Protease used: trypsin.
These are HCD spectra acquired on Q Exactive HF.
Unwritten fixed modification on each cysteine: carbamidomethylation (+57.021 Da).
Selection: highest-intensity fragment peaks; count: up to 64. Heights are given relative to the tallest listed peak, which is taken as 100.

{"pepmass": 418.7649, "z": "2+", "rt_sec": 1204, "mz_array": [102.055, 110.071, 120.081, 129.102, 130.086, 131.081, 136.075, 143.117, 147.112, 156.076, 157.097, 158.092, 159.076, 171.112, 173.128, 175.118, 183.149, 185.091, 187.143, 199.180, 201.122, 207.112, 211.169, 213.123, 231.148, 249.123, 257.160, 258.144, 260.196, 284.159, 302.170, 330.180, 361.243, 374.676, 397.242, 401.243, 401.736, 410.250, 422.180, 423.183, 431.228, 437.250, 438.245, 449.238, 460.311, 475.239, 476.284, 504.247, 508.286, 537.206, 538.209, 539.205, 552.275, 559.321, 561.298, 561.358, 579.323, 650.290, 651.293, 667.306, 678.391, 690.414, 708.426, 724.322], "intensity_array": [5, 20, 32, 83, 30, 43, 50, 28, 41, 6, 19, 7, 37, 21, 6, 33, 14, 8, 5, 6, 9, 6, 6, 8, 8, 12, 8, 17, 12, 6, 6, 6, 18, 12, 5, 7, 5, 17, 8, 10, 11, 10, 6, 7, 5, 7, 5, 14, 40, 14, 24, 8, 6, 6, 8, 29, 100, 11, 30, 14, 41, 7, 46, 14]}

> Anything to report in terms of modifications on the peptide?
No, nothing to report.

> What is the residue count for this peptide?
Residues: 7.

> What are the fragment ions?
y1 147.112
y2 260.196
y3 361.243
y4 460.311
y5 561.358
y6 708.426
b4 476.284
b6 690.414
y1-H2O 129.102
y1-NH3 130.086
b5-H2O 559.321
precursor-NH3(2+) 410.250
internal TVT-H2O 284.159
internal TVT 302.170
internal FTVT 449.238
Imm-F 120.081

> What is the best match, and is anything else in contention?
1) KFTVTIK: 99%

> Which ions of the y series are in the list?
y1, y2, y3, y4, y5 and y6.